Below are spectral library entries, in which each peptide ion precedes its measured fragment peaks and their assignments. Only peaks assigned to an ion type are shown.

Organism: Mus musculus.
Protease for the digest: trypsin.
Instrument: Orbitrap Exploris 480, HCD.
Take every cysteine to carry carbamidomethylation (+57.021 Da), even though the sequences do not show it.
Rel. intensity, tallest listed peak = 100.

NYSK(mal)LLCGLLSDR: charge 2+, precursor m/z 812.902
136.076 35 imm Y
175.119 30 y1
250.119 79 a2
278.113 38 b2
290.147 6 y2
331.146 7 int LCG
347.134 8 b3-H2O
365.144 7 b3
371.229 9 int GLLS
377.178 23 y3
490.263 22 y4
660.367 51 y6
803.378 7 y7-NH3
820.399 99 y7
933.484 100 y8
1046.567 79 y9
Conf.: confident, 99%

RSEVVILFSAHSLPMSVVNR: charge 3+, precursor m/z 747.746
110.071 65 imm H
120.081 30 imm F
175.120 8 y1
201.125 6 int SL
225.099 7 int HS
399.250 5 b7 2+
561.301 6 y10-H2O 2+
570.309 10 y10 2+
571.318 11 b5
574.335 5 y5
620.346 17 b11 2+
654.858 31 b12-H2O 2+
663.864 28 b12 2+
684.408 20 b6
705.376 6 y6
711.398 13 b13-H2O 2+
720.403 7 b13 2+
741.746 11 p-H2O 3+
742.071 15 p-NH3 3+
785.408 5 y7-NH3
797.496 18 b7
802.425 100 y7
915.513 23 y8
944.555 5 b8
1002.542 49 y9
1013.587 5 b9-H2O
1031.587 9 b9
1074.630 17 a10
1102.627 44 b10
1139.600 13 y10
1297.681 5 y12
Conf.: confident, 99%